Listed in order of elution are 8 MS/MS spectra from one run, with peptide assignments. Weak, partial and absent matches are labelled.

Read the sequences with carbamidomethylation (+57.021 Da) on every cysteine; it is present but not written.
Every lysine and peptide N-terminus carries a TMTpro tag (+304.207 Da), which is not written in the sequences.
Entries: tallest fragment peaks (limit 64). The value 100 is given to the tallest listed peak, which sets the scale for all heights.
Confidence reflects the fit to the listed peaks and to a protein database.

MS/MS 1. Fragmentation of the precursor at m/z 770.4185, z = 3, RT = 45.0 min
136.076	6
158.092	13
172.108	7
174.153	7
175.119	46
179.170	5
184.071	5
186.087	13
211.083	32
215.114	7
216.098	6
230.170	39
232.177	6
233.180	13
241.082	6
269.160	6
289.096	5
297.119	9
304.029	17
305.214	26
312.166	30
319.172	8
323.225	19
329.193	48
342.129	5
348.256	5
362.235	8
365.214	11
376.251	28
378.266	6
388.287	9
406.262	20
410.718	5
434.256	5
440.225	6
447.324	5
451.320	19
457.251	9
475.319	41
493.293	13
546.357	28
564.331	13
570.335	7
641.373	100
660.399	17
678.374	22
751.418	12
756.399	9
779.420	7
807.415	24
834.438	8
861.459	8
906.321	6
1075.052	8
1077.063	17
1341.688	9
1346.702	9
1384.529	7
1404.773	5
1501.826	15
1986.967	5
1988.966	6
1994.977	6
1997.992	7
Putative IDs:
- TSANEPSEKDALQPGR selected as M+1: very high, 99%
Mods: only the fixed ones
Matched intensity: 50%
Precursor neutral mass: 2308.234 Da (M+1 peak)
What each peak is:
641.373	y6+
329.193	y3+
175.119	y1+
312.166	y3-NH3+
305.214	intact tag
807.415	b5+
678.374	b4+
406.262	b1+
1501.826	y11+
493.293	b2+
186.087	AN internal
564.331	b3+
158.092	y1-NH3+
751.418	y11++
756.399	y7+
457.251	y4+
834.438	b10++
861.459	PSEKD internal
779.420	a5+
215.114	y2-NH3+
570.335	y5+
378.266	a1+
440.225	y4-NH3+
1404.773	y10+

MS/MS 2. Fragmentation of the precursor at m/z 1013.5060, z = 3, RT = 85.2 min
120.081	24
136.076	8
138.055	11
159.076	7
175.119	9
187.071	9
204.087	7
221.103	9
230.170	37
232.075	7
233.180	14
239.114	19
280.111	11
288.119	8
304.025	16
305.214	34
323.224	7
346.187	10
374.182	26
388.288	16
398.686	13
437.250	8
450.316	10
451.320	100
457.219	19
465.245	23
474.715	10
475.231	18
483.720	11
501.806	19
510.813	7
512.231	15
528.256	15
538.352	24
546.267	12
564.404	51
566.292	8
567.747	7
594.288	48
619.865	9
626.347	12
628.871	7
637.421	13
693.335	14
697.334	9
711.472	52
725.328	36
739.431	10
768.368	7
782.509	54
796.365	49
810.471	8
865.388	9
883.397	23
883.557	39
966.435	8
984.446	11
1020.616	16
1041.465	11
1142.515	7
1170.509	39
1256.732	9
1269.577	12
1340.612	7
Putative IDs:
- SFSIASDPTSVSSCYLEEHVSK: low, 55%
Precursor neutral mass: 3037.496 Da
What each peak is:
451.320	y1+
305.214	intact tag
120.081	F immonium
538.352	y2+
637.421	y3+
626.347	b3+
739.431	b4+
810.471	b5+
136.076	Y immonium

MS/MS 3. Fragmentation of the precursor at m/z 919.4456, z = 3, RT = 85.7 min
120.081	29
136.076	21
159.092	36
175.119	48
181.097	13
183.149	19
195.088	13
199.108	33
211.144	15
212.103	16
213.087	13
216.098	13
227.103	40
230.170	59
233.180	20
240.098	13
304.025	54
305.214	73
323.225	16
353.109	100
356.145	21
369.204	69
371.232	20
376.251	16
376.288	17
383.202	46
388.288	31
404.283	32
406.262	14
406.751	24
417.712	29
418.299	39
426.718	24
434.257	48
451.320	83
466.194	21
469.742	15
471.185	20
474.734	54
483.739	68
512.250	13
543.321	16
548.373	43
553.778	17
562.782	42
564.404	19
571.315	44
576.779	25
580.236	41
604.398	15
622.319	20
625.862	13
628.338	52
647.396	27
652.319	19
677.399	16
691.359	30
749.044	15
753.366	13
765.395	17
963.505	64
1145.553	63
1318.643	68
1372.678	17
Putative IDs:
- EHGHSNWLGDPEEPLTGFSWR selected as M+1: very high, 99%
Mods: only the fixed ones
Matched intensity: 43%
Precursor neutral mass: 2755.315 Da (M+1 peak)
What each peak is:
305.214	intact tag
483.739	b6++
1318.643	y11+
963.505	y8+
1145.553	b18-H2O++
474.734	b6-H2O++
628.338	b3+
434.257	b1+
175.119	y1+
383.202	b4++
571.315	b2+
159.092	W immonium
417.712	b5-H2O++
120.081	F immonium
576.779	b7++
426.718	b5++
356.145	PEE internal
652.319	y5+
765.395	b4+
543.321	a2+
406.262	a1+
753.366	y6+

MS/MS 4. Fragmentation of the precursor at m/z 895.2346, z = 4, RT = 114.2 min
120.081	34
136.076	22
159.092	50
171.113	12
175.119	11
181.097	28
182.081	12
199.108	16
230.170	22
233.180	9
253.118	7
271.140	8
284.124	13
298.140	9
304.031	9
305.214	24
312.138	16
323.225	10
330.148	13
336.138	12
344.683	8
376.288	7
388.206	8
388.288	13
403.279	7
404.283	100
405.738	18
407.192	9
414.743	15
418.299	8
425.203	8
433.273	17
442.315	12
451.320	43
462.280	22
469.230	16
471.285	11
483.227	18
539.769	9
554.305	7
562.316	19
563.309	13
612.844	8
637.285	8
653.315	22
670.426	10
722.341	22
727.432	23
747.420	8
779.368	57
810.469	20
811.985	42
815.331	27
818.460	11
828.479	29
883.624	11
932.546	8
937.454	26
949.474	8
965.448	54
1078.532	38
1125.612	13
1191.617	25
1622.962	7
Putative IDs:
- QECGWLLPTMMGFVPADVELDKK selected as M+1: very high, 99%
Mods: only the fixed ones
Matched intensity: 45%
Precursor neutral mass: 3576.909 Da (M+1 peak)
What each peak is:
779.368	b4+
965.448	b5+
159.092	W immonium
451.320	y1+
811.985	y9++
1078.532	b6+
120.081	F immonium
937.454	a5+
1191.617	b7+
305.214	intact tag
722.341	b3+
562.316	b2+
433.273	b1+
312.138	PTM-H2O internal
330.148	PTM internal
284.124	PAD internal
336.138	MGF internal
442.315	y2++
883.624	y2+
670.426	y6++
1622.962	y9+

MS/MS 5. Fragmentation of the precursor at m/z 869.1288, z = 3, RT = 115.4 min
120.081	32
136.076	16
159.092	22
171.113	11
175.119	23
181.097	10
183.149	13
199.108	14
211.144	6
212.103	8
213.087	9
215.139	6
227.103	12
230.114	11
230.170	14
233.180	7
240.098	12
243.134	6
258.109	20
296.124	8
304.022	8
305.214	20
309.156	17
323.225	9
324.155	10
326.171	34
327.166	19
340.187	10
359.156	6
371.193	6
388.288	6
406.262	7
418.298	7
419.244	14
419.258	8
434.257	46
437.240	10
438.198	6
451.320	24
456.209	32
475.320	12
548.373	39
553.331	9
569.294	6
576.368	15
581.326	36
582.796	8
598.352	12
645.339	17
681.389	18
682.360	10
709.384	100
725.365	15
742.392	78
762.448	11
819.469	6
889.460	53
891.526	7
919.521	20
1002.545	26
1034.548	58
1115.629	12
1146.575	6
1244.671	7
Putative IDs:
- EFQPLDPTQELIFPPELMR selected as M+1: very high, 99%
Mods: only the fixed ones
Matched intensity: 78%
Precursor neutral mass: 2604.365 Da (M+1 peak)
What each peak is:
709.384	b3+
742.392	y6+
1034.548	b6+
889.460	y7+
434.257	b1+
581.326	b2+
326.171	PLD internal
120.081	F immonium
456.209	PTQE internal
1002.545	y8+
175.119	y1+
305.214	intact tag
919.521	b5+
258.109	QE internal
327.166	PTQ internal
681.389	a3+
309.156	PTQ-H2O internal
645.339	y5+
725.365	y6-NH3+
199.108	PT internal
419.244	y3+
183.149	PL-CO internal
240.098	QE-H2O internal
227.103	PE internal
1115.629	y9+
171.113	PT-CO internal
230.114	TQ internal
324.155	PPE internal
437.240	PPEL internal
340.187	PEL internal
181.097	PT-H2O internal
213.087	DP internal
553.331	a2+
212.103	TQ-H2O internal
1244.671	y10+
891.526	a5+
406.262	a1+
243.134	EL internal
211.144	PL internal
359.156	TQE internal
569.294	PTQEL internal
215.139	EL-CO internal
371.193	QEL internal

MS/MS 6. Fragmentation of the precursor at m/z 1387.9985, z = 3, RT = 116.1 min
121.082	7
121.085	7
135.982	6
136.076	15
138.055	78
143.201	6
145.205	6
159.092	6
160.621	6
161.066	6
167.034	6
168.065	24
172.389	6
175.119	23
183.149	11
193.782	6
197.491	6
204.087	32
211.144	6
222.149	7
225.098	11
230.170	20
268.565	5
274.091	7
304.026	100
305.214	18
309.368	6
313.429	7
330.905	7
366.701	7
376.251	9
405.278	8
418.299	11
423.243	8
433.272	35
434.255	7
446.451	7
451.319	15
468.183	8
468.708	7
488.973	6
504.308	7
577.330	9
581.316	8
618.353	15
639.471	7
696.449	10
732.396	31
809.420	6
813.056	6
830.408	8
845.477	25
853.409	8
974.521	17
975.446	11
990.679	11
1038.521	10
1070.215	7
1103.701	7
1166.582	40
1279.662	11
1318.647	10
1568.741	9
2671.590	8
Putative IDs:
- QANNIEQSEYSHEN[+0.9840]LTCSIMDLIGAGTATMSTTLR: moderate, 65%
- QANNIEQSEYSHENLTCSIMDLIGAGTATMSTTLR selected as M+1: very low, 25%
Precursor neutral mass: 4160.974 Da
What each peak is, assuming the first:
1166.582	y12+
433.272	b1+
732.396	b4+
845.477	b5+
175.119	y1+
305.214	intact tag
974.521	b6+
618.353	b3+
136.076	Y immonium
975.446	b14++
1279.662	y13+
1038.521	y10+
1318.647	b9+
1568.741	b11+
577.330	y5+
853.409	b12++
405.278	a1+
504.308	b2+
809.420	y7+

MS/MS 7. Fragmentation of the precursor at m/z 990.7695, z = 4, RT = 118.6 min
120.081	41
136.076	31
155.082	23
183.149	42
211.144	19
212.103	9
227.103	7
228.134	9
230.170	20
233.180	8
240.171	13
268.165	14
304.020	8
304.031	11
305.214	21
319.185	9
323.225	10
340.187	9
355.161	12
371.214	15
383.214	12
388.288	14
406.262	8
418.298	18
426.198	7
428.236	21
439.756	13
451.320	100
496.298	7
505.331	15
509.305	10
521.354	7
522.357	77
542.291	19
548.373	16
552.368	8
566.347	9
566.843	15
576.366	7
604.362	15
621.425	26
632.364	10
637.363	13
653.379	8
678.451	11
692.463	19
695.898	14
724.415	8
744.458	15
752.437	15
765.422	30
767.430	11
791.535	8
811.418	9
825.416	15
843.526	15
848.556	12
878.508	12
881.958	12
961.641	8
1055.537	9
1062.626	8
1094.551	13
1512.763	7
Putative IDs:
- NHPVPIVAMVN[+0.9840]GLATAAGCQLVASCDIAVASDK selected as M+1: very low, 25%
- NHPVPIVAMVNGLATAAGCQ[+0.9840]LVASCDIAVASDK selected as M+1: very low, 20%
- NHPVPIVAMVNGLATAAGCQLVASCDIAVASDK selected as M+2: very low, 10%
Precursor neutral mass: 3959.049 Da (M+1 peak)
What each peak is, assuming the first:
451.320	y1+
305.214	intact tag
752.437	b4+
566.843	b8++
632.364	b9++
566.347	y2+
724.415	y4+

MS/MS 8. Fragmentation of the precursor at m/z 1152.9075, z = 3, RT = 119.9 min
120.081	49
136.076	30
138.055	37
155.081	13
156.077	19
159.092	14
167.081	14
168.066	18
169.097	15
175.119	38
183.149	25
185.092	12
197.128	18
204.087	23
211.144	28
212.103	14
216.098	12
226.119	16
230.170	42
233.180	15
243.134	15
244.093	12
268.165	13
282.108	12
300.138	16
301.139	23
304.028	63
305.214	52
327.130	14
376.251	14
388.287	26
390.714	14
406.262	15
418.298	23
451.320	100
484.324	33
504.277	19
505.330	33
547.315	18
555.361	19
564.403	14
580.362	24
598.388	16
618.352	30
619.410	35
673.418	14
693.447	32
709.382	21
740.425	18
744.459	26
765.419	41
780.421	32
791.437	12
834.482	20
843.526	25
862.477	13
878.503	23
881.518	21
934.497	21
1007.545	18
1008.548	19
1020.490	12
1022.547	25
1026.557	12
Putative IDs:
- NQAFIEMSTEEAANTMVNYYTSVAPVLR selected as M+3: high, 90%
Mods: only the fixed ones
Matched intensity: 25%
Precursor neutral mass: 3455.701 Da (M+3 peak)
What each peak is:
305.214	intact tag
120.081	F immonium
765.419	b4+
175.119	y1+
484.324	y4+
136.076	Y immonium
618.352	b3+
878.503	b5+
555.361	y5+
1008.548	b6+ isotope
547.315	b2+
1007.545	b6+

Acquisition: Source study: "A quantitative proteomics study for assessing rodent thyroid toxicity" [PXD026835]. Taxon: Rattus norvegicus. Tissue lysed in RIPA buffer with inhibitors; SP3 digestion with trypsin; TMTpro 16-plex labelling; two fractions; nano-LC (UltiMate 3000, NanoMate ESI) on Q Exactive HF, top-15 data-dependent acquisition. Sample details: strain: Wistar (RjHan:WI), male; material: liver; fraction: 2. The enzyme used for digestion was trypsin. Instrument = Q Exactive HF; fragmentation = HCD.